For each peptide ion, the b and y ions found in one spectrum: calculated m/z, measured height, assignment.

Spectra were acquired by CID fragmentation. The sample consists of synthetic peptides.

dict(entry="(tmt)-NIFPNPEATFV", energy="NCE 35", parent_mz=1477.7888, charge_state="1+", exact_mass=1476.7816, peaks=[(457.297, 0.230, "b(2)"), (604.366, 0.990, "b(3)"), (663.335, 0.180, "y(6)"), (701.418, 0.050, "b(4)"), (815.461, 1.000, "b(5)"), (874.430, 0.420, "y(8)"), (912.514, 0.050, "b(6)"), (1021.499, 0.380, "y(9)"), (1041.557, 0.840, "b(7)"), (1112.594, 0.730, "b(8)"), (1134.583, 0.050, "y(10)"), (1213.641, 0.810, "b(9)"), (1360.710, 0.760, "b(10)")])

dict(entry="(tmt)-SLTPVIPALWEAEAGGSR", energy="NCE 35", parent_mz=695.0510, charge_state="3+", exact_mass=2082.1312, peaks=[(262.151, 0.046, "y(2)"), (288.640, 0.031, "y(6)^2"), (317.202, 0.092, "b(1)"), (319.172, 0.077, "y(3)"), (324.159, 0.031, "y(7)^2"), (376.194, 0.631, "y(4)"), (430.286, 0.154, "b(2)"), (447.231, 0.200, "y(5)"), (481.720, 0.138, "y(9)^2"), (531.334, 0.123, "b(3)"), (538.262, 0.123, "y(10)^2"), (573.781, 0.123, "y(11)^2"), (576.274, 0.446, "y(6)"), (622.307, 0.615, "y(12)^2"), (628.387, 0.185, "b(4)"), (647.311, 0.323, "y(7)"), (678.849, 0.677, "y(13)^2"), (727.455, 0.215, "b(5)"), (728.383, 0.108, "y(14)^2"), (776.353, 0.215, "y(8)"), (827.433, 0.154, "y(16)^2"), (840.539, 0.754, "b(6)"), (883.975, 0.138, "y(17)^2"), (937.592, 0.031, "b(7)"), (962.433, 1.000, "y(9)"), (1008.629, 0.108, "b(8)"), (1075.517, 0.077, "y(10)"), (1121.713, 0.123, "b(9)"), (1146.554, 0.062, "y(11)"), (1243.607, 0.062, "y(12)"), (1307.792, 0.015, "b(10)")])

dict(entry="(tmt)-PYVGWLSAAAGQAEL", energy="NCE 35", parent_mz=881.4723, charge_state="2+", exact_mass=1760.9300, peaks=[(332.182, 0.080, "y(3)"), (490.286, 0.120, "b(2)"), (517.262, 0.240, "y(5)"), (588.299, 0.760, "y(6)"), (589.355, 0.320, "b(3)"), (646.376, 0.360, "b(4)"), (659.336, 0.400, "y(7)"), (730.373, 0.360, "y(8)"), (817.405, 0.640, "y(9)"), (832.456, 0.240, "b(5)"), (930.489, 0.160, "y(10)"), (945.540, 0.760, "b(6)"), (1032.572, 0.280, "b(7)"), (1103.609, 0.440, "b(8)"), (1173.590, 0.160, "y(12)"), (1174.646, 1.000, "b(9)"), (1245.683, 0.720, "b(10)"), (1272.658, 0.080, "y(13)"), (1302.704, 0.160, "b(11)"), (1430.763, 0.200, "b(12)"), (1501.800, 0.080, "b(13)")])

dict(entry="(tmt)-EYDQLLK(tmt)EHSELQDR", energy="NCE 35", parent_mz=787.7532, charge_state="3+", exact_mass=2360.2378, peaks=[(290.146, 0.010, "y(2)"), (330.669, 0.020, "y(5)^2"), (359.213, 0.140, "b(1)"), (418.204, 0.020, "y(3)"), (442.715, 0.020, "y(7)^2"), (522.276, 0.070, "b(2)"), (531.289, 0.210, "y(4)"), (637.303, 0.950, "b(3)"), (660.331, 0.100, "y(5)"), (674.897, 0.280, "b(7)^2"), (685.865, 0.200, "y(9)^2"), (739.419, 0.600, "b(8)^2"), (742.407, 0.160, "y(10)^2"), (747.363, 0.250, "y(6)"), (765.362, 0.280, "b(4)"), (798.949, 0.050, "y(11)^2"), (807.948, 0.250, "b(9)^2"), (851.464, 0.100, "b(10)^2"), (862.978, 0.830, "y(12)^2"), (878.446, 0.140, "b(5)"), (884.422, 0.340, "y(7)"), (915.986, 0.440, "b(11)^2"), (920.492, 0.070, "y(13)^2"), (972.528, 0.070, "b(12)^2"), (991.530, 0.110, "b(6)"), (1002.023, 0.240, "y(14)^2"), (1013.465, 0.180, "y(8)"), (1036.557, 0.120, "b(13)^2"), (1094.070, 1.000, "b(14)^2"), (1348.788, 0.030, "b(7)"), (1370.723, 0.030, "y(9)"), (1477.830, 0.030, "b(8)")])

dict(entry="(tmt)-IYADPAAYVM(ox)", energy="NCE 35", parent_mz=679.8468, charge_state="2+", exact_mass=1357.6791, peaks=[(265.122, 0.339, "y(2)"), (343.254, 0.161, "b(1)"), (428.185, 0.518, "y(3)"), (499.222, 0.125, "y(4)"), (570.259, 0.089, "y(5)"), (577.355, 0.054, "b(3)"), (667.312, 0.089, "y(6)"), (692.382, 0.161, "b(4)"), (782.339, 0.036, "y(7)"), (789.434, 0.036, "b(5)"), (860.472, 0.196, "b(6)"), (931.509, 0.982, "b(7)"), (1016.439, 0.125, "y(9)"), (1094.572, 1.000, "b(8)"), (1193.640, 0.607, "b(9)")])

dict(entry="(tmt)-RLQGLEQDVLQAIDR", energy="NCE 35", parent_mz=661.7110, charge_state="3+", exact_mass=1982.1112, peaks=[(290.146, 0.010, "y(2)"), (314.211, 0.010, "b(3)^2"), (342.721, 0.020, "b(4)^2"), (386.271, 0.010, "b(1)"), (399.263, 0.030, "b(5)^2"), (403.230, 0.030, "y(3)"), (463.785, 0.180, "b(6)^2"), (474.267, 0.100, "y(4)"), (527.814, 0.110, "b(7)^2"), (585.327, 1.000, "b(8)^2"), (602.326, 0.110, "y(5)"), (627.414, 0.020, "b(3)"), (634.862, 0.210, "b(9)^2"), (650.349, 0.020, "y(11)^2"), (691.404, 0.150, "b(10)^2"), (715.410, 0.210, "y(6)"), (755.433, 0.160, "b(11)^2"), (790.952, 0.180, "b(12)^2"), (797.519, 0.030, "b(5)"), (814.478, 0.250, "y(7)"), (847.494, 0.050, "b(13)^2"), (905.007, 0.360, "b(14)^2"), (926.562, 0.040, "b(6)"), (929.505, 0.100, "y(8)"), (1054.621, 0.010, "b(7)"), (1057.564, 0.090, "y(9)"), (1169.648, 0.030, "b(8)"), (1186.606, 0.020, "y(10)"), (1268.716, 0.020, "b(9)"), (1381.800, 0.020, "b(10)")])

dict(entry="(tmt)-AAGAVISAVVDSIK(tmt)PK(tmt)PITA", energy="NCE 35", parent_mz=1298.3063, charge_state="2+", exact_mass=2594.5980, peaks=[(372.244, 0.040, "b(2)"), (401.239, 0.030, "y(4)"), (429.266, 0.110, "b(3)"), (500.303, 0.260, "b(4)"), (599.371, 0.450, "b(5)"), (712.456, 0.380, "b(6)"), (758.497, 0.060, "y(5)"), (764.479, 0.030, "y(10)^2"), (799.488, 0.260, "b(7)"), (814.013, 0.050, "y(11)^2"), (855.550, 1.000, "y(6)"), (863.548, 0.010, "y(12)^2"), (870.525, 0.290, "b(8)"), (899.066, 0.020, "y(13)^2"), (942.582, 0.080, "y(14)^2"), (969.593, 0.470, "b(9)"), (999.124, 0.250, "y(15)^2"), (1068.661, 0.310, "b(10)"), (1084.177, 0.220, "y(17)^2"), (1098.190, 0.750, "b(16)^2"), (1112.688, 0.510, "y(18)^2"), (1146.717, 0.050, "b(17)^2"), (1148.206, 0.090, "y(19)^2"), (1183.688, 0.990, "b(11)"), (1203.259, 0.360, "b(18)^2"), (1212.808, 0.630, "y(7)"), (1253.782, 0.260, "b(19)^2"), (1270.720, 0.110, "b(12)"), (1325.892, 0.110, "y(8)"), (1383.804, 0.040, "b(13)"), (1412.924, 0.800, "y(9)"), (1527.951, 0.250, "y(10)"), (1627.019, 0.320, "y(11)"), (1726.088, 0.150, "y(12)"), (1741.062, 0.680, "b(14)"), (1797.125, 0.100, "y(13)"), (1884.157, 0.180, "y(14)"), (1997.241, 0.090, "y(15)")])

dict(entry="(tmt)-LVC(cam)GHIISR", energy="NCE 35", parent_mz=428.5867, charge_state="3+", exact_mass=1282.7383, peaks=[(175.119, 0.040, "y(1)"), (262.151, 0.060, "y(2)"), (313.193, 0.140, "y(5)^2"), (341.703, 0.030, "y(6)^2"), (343.254, 0.040, "b(1)"), (375.235, 0.590, "y(3)"), (398.720, 1.000, "b(5)^2"), (421.719, 0.030, "y(7)^2"), (442.323, 0.070, "b(2)"), (455.263, 0.180, "b(6)^2"), (471.253, 0.040, "y(8)^2"), (488.319, 0.560, "y(4)"), (511.805, 0.060, "b(7)^2"), (555.321, 0.020, "b(8)^2"), (602.353, 0.080, "b(3)"), (625.378, 0.040, "y(5)"), (659.375, 0.210, "b(4)"), (682.399, 0.030, "y(6)"), (796.434, 0.040, "b(5)")])

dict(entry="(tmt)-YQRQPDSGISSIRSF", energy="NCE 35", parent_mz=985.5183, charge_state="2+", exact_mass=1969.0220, peaks=[(393.234, 0.020, "b(1)"), (521.292, 0.030, "b(2)"), (522.303, 0.010, "y(4)"), (609.336, 0.010, "y(5)"), (637.838, 0.010, "b(9)^2"), (677.393, 0.070, "b(3)"), (681.354, 0.020, "b(10)^2"), (696.367, 0.020, "y(6)"), (724.870, 0.040, "b(11)^2"), (781.412, 0.020, "b(12)^2"), (789.405, 0.030, "y(14)^2"), (805.452, 0.050, "b(4)"), (859.463, 0.140, "b(13)^2"), (866.473, 0.030, "y(8)"), (902.505, 0.060, "b(5)"), (953.505, 1.000, "y(9)"), (1017.531, 0.950, "b(6)"), (1068.532, 0.010, "y(10)"), (1104.564, 0.010, "b(7)"), (1165.585, 0.090, "y(11)"), (1274.669, 0.010, "b(9)"), (1293.643, 0.030, "y(12)"), (1561.817, 0.020, "b(12)")])

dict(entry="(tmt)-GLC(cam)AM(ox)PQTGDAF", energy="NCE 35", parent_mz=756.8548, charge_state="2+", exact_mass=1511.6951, peaks=[(237.123, 0.020, "y(2)"), (352.150, 0.010, "y(3)"), (400.276, 0.010, "b(2)"), (409.172, 0.030, "y(4)"), (510.219, 0.090, "y(5)"), (560.306, 0.030, "b(3)"), (631.344, 0.340, "b(4)"), (638.278, 0.040, "y(6)"), (735.331, 0.790, "y(7)"), (778.379, 1.000, "b(5)"), (875.432, 0.020, "b(6)"), (882.366, 0.060, "y(8)"), (953.403, 0.040, "y(9)"), (1003.490, 0.180, "b(7)"), (1104.538, 0.100, "b(8)"), (1113.434, 0.020, "y(10)"), (1161.559, 0.020, "b(9)"), (1276.586, 0.030, "b(10)")])

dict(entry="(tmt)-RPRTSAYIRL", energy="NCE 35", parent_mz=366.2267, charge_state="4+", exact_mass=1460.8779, peaks=[(193.639, 0.500, "b(1)^2"), (276.506, 0.250, "b(5)^3"), (288.203, 0.750, "y(2)"), (300.186, 0.250, "b(6)^3"), (327.194, 0.750, "y(8)^3"), (354.540, 0.250, "b(7)^3"), (401.287, 1.000, "y(3)"), (444.268, 0.750, "b(9)^3"), (449.775, 0.250, "b(6)^2"), (531.306, 0.500, "b(7)^2"), (538.814, 0.500, "y(9)^2"), (564.350, 0.500, "y(4)")])

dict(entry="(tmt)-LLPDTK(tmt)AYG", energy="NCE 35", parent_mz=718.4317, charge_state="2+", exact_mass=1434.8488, peaks=[(343.254, 0.380, "b(1)"), (456.338, 0.410, "b(2)"), (490.766, 0.020, "y(7)^2"), (547.308, 0.010, "y(8)^2"), (563.865, 0.150, "b(6)^2"), (599.384, 0.200, "b(7)^2"), (667.398, 0.180, "y(4)"), (668.418, 0.430, "b(4)"), (680.916, 0.290, "b(8)^2"), (768.445, 0.560, "y(5)"), (769.466, 0.060, "b(5)"), (883.472, 0.040, "y(6)"), (980.525, 1.000, "y(7)"), (1093.609, 0.280, "y(8)")])